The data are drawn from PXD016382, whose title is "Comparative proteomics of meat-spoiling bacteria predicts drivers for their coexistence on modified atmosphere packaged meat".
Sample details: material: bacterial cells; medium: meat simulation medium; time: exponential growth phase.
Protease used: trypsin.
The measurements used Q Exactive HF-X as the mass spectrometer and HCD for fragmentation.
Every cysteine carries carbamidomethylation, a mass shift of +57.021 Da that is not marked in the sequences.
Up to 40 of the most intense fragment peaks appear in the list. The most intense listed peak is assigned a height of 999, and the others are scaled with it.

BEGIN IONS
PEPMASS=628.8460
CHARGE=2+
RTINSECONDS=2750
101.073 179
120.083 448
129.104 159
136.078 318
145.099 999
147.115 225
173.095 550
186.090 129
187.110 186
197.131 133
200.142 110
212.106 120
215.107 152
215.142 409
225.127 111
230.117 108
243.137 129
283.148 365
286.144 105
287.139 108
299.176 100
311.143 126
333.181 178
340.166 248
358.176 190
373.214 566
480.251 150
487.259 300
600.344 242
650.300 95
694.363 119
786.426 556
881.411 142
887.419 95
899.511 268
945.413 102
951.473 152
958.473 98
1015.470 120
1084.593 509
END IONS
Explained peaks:
147.115  y1 +K
373.214  y3 +PE
487.259  y4 +N
600.344  y5 +L
786.426  y6 +W
899.511  y7 +I
1084.593  y10 +GGA
173.095  b2 +TA
230.117  b3 +G
287.139  b4 +G
358.176  b5 +A
129.104  y1-H2O
212.106  b3-H2O
340.166  b5-H2O
145.099  a2
186.090  internal AGG
299.176  internal GGAI
Leading candidate: TAGGAIWLNPEK
Chance of being right: 0.99
Other contenders: n/a
Modified residues: none
Theoretical neutral mass: 1255.6561 Da
Intensity explained: 57%
Bonds covered: 9 of 11
From protein: Tyrosine--tRNA ligase (tyrS, A0A1D2LXI2)
Location: 234-245